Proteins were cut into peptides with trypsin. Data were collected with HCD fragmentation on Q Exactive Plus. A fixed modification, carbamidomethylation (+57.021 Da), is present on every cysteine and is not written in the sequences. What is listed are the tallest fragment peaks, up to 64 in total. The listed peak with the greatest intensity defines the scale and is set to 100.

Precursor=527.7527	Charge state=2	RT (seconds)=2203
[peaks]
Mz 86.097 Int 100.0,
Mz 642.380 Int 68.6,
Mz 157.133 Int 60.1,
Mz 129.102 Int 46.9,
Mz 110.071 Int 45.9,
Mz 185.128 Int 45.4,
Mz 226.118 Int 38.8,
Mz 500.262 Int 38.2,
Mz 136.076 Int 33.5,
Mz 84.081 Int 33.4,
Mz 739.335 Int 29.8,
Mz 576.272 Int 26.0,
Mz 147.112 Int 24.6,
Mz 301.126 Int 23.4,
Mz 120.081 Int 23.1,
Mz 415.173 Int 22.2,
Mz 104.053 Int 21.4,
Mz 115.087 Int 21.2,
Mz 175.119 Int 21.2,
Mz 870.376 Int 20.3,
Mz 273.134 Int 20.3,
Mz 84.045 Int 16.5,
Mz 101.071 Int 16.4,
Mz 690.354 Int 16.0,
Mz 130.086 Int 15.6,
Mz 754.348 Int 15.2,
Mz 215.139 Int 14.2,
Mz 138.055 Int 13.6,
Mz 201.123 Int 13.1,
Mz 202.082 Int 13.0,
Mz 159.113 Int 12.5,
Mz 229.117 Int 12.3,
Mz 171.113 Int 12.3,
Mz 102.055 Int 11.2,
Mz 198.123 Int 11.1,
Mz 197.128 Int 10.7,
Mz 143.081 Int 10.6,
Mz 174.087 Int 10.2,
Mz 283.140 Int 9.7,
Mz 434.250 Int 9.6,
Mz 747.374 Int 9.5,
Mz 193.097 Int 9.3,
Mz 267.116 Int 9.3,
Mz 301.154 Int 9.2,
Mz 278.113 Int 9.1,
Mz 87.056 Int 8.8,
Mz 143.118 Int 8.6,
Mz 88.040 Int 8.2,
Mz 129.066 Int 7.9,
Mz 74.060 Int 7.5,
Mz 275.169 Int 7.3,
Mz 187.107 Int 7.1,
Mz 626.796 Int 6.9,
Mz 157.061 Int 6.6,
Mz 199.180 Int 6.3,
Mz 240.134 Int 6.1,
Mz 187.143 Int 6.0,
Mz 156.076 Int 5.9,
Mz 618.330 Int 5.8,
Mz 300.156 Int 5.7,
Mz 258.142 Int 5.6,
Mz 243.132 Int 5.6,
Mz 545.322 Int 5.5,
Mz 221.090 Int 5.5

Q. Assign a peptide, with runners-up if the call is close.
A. ALMYSEANR
Confidence: 0.95
Runners-up: none

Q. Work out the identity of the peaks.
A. immonium E-H2O at 84.05, immonium L/I at 86.10, immonium N at 87.06, immonium E at 102.06, immonium M at 104.05, immonium Y at 136.08, a2 at 157.13, y1 at 175.12, b2 at 185.13, y5 at 576.27, y6 at 739.34, y7 at 870.38

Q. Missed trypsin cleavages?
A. The peptide contains none.

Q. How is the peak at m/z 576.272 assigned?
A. m/z 576.272, ion y5, the last 5 residues (SEANR), charge 1+.

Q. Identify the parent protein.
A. Dual E2 ubiquitin-conjugating enzyme/E3 ubiquitin-protein ligase BIRC6 (Birc6, O88738), residues 284 to 292.

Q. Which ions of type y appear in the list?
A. y1, y5, y6 and y7.